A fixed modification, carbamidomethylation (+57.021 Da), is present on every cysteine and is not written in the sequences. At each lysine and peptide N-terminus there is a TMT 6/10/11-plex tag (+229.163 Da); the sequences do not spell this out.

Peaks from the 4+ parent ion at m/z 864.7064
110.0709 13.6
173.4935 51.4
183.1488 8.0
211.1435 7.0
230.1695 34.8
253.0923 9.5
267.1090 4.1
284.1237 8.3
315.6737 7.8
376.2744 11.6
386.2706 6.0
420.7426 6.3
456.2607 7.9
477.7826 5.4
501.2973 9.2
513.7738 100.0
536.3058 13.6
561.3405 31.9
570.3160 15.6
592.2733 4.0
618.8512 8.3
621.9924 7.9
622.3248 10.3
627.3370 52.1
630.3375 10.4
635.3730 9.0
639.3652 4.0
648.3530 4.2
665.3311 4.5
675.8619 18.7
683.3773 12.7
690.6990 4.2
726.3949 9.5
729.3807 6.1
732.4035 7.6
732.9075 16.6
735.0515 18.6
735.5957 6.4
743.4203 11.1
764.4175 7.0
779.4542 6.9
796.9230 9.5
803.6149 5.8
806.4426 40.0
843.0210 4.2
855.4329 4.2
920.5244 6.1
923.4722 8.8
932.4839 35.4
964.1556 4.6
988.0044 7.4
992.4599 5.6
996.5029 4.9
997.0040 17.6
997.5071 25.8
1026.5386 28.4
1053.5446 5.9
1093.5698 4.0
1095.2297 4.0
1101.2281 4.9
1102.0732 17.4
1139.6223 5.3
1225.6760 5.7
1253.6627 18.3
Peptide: RDELPADLNPLEHDFVEDKEVCK (0.99)
Elemental formula: C143[13C]12H246N35[15N]3O48S | Stretches of unproven order: H13-D14
Peaks accounted for: immonium H (110.0709) | internal LP-CO (183.1488) | internal LP (211.1435) | cleaved tag (230.1695) | internal HD (253.0923) | internal EH (267.1090) | internal PAD (284.1237) | b3^2+ (315.6737) | y1 (376.2744) | b1 (386.2706) | b5^2+ (420.7426) | b6^2+ (456.2607) | b2 (501.2973) | b7^2+ (513.7738) | y2 (536.3058) | y5^2+ (561.3405) | b8^2+ (570.3160) | internal PLEHD (592.2733) | y6^2+ (618.8512) | y11^3+ (621.9924) | y11^3+ M+1 (622.3248) | b9^2+ (627.3370) | b3 (630.3375) | y3 (635.3730) | b10^2+ (675.8619) | y7^2+ (683.3773) | b4-NH3 (726.3949) | b11^2+ (732.4035) | y8^2+ (732.9075) | y14^3+ (735.0515) | b4 (743.4203) | y4 (764.4175) | b12^2+ (796.9230) | y9^2+ (806.4426) | y11-H2O^2+ (923.4722) | y11^2+ (932.4839) | b15^2+ (996.5029) | y12^2+ (997.0040) | y12^2+ M+1 (997.5071) | b7 (1026.5386) | y13^2+ (1053.5446) | y14-NH3^2+ (1093.5698) | y14^2+ (1102.0732) | b8 (1139.6223) | a9 (1225.6760) | b9 (1253.6627)

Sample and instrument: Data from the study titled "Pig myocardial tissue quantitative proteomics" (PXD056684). The sample was sourced from Sus scrofa domesticus. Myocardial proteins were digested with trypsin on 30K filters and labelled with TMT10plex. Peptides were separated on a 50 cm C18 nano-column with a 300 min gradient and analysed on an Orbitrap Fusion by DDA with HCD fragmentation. Sample conditions: strain: Large White; material: myocardial tissue. The peptides come from proteins digested with trypsin. The peptide ions were fragmented by HCD; the mass spectrometer was Orbitrap Fusion.